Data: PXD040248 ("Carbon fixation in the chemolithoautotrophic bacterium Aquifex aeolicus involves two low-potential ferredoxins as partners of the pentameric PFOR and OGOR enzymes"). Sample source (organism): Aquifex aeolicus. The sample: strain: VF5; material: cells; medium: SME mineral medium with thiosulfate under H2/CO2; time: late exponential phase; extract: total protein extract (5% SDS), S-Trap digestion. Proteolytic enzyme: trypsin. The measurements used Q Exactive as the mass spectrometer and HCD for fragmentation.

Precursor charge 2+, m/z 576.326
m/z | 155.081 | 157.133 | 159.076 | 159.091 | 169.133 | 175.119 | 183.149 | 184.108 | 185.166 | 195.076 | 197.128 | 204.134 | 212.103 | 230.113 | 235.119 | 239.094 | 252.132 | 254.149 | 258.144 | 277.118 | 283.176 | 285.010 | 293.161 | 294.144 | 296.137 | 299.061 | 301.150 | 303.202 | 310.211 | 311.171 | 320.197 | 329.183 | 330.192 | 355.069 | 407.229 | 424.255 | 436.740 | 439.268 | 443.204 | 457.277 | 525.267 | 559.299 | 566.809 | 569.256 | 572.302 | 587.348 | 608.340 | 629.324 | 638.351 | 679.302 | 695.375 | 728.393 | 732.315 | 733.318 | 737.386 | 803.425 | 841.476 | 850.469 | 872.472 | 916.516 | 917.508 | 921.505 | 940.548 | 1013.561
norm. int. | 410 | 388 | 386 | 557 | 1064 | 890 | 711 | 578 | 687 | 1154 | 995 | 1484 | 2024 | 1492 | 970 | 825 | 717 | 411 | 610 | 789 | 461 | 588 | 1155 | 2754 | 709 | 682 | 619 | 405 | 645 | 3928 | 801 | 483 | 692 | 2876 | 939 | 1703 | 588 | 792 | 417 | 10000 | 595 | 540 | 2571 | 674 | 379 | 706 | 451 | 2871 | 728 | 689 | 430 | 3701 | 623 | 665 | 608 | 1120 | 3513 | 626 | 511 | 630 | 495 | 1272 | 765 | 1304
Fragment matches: y2+ +GK = 204.134, y3+ +V = 303.202, y5+ +PG = 457.277, y6+ +D = 572.302, y7+ +G = 629.324, y8+ +V = 728.393, y9+ +L = 841.476, y10+ +V = 940.548, b2+ +NP = 212.103, b3+ +V = 311.171, b4+ +L = 424.255, b7+ +VGD = 695.375, b2-NH3+ = 195.076, b3-H2O+ = 293.161, b3-NH3+ = 294.144, b4-NH3+ = 407.229, a2+ = 184.108, a3+ = 283.176, internal PG = 155.081, internal PV-CO = 169.133, internal PV = 197.128, internal PGV = 254.149, internal PVL = 310.211
Potential peptides:
* NPVLVGDPGVGK, probability 99%
Elemental formula: C51H86N14O16
Theoretical neutral mass: 1150.6346 Da
Share of listed intensity explained: 56%
Bonds covered: 8 of 11
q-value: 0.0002
Organism: Aquifex aeolicus
Measured neutral mass: 1150.637 Da
Cleavage: one end was not made by the enzyme
Order not fixed by the main ion series: N1-P2, P8-G9, G11-K12